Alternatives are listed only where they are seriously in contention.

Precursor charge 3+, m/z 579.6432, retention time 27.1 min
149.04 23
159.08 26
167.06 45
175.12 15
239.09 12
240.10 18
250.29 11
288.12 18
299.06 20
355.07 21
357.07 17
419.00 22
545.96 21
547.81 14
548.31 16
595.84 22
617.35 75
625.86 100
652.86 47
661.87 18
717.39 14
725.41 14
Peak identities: y1 +R 175.12; y11++ 625.86; y13++ +QA 725.41; y15+++ +GE 545.96; b2 +TG 159.08; b3 +E 288.12; y11-NH3++ 617.35; y12-NH3++ 652.86
Possible identities:
1. TGEQAPSSPPRRVQAR (prob. 90%)
Chemical formula: C71H121N27O24
Monoisotopic mass: 1735.9078 Da
Intensity explained: 54%
Bonds covered: 5 of 15
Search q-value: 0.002
Precursor neutral mass: 1735.908 Da
Order taken from the database: Q4-A5, P6-A15

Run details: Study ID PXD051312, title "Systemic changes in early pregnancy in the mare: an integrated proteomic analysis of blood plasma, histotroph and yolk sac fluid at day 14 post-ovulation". Organism(s): Equus caballus. The proteins were cleaved with trypsin. Dissociation method: HCD.